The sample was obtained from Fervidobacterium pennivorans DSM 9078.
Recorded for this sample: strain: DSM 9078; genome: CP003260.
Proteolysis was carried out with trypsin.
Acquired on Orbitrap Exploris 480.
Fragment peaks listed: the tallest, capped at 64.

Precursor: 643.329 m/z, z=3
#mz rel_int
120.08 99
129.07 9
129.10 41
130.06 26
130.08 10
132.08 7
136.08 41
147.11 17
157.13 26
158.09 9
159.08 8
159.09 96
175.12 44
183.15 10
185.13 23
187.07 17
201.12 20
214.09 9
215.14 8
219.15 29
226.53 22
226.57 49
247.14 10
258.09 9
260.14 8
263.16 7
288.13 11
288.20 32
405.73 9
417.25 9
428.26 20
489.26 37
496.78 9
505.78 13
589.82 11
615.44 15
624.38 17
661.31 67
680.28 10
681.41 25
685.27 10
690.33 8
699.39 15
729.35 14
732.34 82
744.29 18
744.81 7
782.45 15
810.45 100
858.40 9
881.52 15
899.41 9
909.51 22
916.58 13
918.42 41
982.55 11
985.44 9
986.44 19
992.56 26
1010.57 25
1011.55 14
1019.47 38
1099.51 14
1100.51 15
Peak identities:
- y1 +R, 175.12
- y3 +WQ, 489.26
- y5 +GD, 661.31
- y6 +A, 732.34
- y7 +W, 918.42
- y8 +T, 1019.47
- b4, 428.26
- b5^2+ +P, 263.16
- b6 +V, 624.38
- b7 +G, 681.41
- b8 +E, 810.45
- b8^2+, 405.73
- b9 +V, 909.51
- b10 +T, 1010.57
- b10^2+, 505.78
- y1-17, 158.09
- y9-18, 1100.51
- b10-18, 992.56
- b10-18^2+, 496.78
- b11-18^2+, 589.82
- a8, 782.45
- a9, 881.52
- internal AG, 129.07
- internal SA, 159.08
- internal GE, 187.07
- internal LS, 201.12
- internal TW-28, 260.14
- internal TW, 288.13
- imm W, 159.09
Possible peptides:
1) RLSAPVGEVTWAGDWQR (0.99)
PTMs: none; Monoisotopic mass: 1926.9700 Da; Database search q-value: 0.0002; Organism: Fervidobacterium pennivorans; Neutral mass: 1926.965 Da